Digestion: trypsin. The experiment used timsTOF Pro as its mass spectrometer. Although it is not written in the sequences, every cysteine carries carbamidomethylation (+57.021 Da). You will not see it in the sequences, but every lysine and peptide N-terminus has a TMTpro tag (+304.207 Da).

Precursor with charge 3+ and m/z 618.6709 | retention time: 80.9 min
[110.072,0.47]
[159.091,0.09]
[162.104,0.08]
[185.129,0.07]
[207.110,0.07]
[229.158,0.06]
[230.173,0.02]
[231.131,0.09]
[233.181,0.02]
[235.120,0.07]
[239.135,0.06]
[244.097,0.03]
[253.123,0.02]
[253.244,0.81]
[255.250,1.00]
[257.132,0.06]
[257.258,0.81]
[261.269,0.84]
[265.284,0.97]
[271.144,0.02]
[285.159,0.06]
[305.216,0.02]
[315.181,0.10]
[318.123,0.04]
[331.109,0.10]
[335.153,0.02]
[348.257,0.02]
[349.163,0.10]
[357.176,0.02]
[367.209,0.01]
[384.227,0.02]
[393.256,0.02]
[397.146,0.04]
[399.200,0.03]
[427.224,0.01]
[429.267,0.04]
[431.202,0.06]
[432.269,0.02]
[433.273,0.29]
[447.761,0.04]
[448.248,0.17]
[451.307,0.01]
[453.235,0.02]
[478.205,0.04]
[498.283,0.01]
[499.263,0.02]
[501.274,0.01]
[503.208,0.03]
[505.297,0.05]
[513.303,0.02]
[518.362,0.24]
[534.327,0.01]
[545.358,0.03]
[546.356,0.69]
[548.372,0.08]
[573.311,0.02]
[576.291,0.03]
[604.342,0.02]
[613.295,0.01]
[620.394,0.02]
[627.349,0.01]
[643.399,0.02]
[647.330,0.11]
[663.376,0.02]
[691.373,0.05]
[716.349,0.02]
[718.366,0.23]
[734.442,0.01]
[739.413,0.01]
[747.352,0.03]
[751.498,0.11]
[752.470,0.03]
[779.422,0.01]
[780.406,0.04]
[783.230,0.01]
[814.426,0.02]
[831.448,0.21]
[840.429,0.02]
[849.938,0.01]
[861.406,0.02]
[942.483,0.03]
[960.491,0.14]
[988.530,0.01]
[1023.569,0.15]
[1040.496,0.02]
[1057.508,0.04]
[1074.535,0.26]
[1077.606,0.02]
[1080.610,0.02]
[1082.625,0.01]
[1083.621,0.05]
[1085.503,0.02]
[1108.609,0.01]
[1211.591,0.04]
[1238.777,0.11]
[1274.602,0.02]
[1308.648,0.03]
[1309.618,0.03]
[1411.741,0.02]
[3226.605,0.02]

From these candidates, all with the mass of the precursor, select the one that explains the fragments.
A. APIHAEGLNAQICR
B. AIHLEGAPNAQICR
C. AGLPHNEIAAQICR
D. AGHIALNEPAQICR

AGLPHNEIAAQICR (C).

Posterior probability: 99%
Peak identities:
H immonium: 110.072
intact tag: 305.216
y2-NH3: 318.123
y2: 335.153
a1: 348.257
int(PHN): 349.163
int(NEI): 357.176
int(IAAQ): 384.227
y3-NH3: 431.202
b2: 433.273
b6++: 447.761
int(PHNE): 478.205
a3: 518.362
b3: 546.356
y4: 576.291
b9++: 604.342
y5: 647.330
y6: 718.366
y7-NH3: 814.426
y7: 831.448
y8-H2O: 942.483
y8: 960.491
y9-NH3: 1057.508
y9: 1074.535
y10: 1211.591
y11: 1308.648